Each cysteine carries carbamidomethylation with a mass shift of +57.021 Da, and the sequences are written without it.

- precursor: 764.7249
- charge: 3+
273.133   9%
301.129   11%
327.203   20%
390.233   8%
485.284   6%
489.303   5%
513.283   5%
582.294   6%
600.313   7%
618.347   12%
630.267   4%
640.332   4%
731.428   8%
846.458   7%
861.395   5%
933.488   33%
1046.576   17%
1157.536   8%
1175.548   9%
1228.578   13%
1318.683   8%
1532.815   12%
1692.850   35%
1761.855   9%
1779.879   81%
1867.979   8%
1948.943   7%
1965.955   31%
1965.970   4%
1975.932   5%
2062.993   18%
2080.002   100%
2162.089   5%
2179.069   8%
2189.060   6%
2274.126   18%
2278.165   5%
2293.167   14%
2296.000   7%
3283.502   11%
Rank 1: LVNWSCTLNSAISDIEVDKK, near certain
Modifications: only the fixed ones | Formula: C99H162N26O34S | Error: +2.7 ppm | Matched intensity: 81% | Cleavages seen: 16 of 19 | From protein: Valine--tRNA ligase (VARS1, P26640) | Protein positions: 474-493 | Protein's organism: Homo sapiens | Measured neutral mass: 2291.153 Da
Annotation: 2080.002 y18+ | 1779.879 y16+ | 1692.850 y15+ | 933.488 y8+ | 1965.955 y17+ | 327.203 b3+ | 1046.576 y9+ | 1228.578 b11-H2O+ | 1532.815 y14+ | 618.347 y5+ | 301.129 internal NW | 1761.855 y16-H2O+ | 1175.548 b10+ | 273.133 internal NW-CO | 731.428 y6+ | 390.233 y3+ | 1318.683 y12+ | 2179.069 y19+ | 1157.536 b10-H2O+ | 846.458 y7+ | 600.313 b5+ | 1948.943 y17-NH3+ | 485.284 a4+ | 513.283 b4+ | 861.395 b7+ | 489.303 y4+

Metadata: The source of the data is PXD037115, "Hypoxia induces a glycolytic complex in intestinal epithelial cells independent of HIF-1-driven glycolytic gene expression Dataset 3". The sample is from Homo sapiens. The study asks how hypoxia promotes glycolysis beyond HIF-1-driven transcription of glycolytic enzymes. Rate-limiting glycolytic enzymes were immunoprecipitated from Caco-2 intestinal epithelial cells kept in normoxia or hypoxia (1% O2), and their interactomes were analysed by mass spectrometry. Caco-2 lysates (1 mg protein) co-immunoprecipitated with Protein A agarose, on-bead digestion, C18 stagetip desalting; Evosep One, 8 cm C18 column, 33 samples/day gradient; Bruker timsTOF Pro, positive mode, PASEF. Sample details: strain: Caco-2; material: cells. Proteins were subjected to digestion with trypsin. Fragment peaks have been charge-reduced to 1+ wherever their charge could be determined.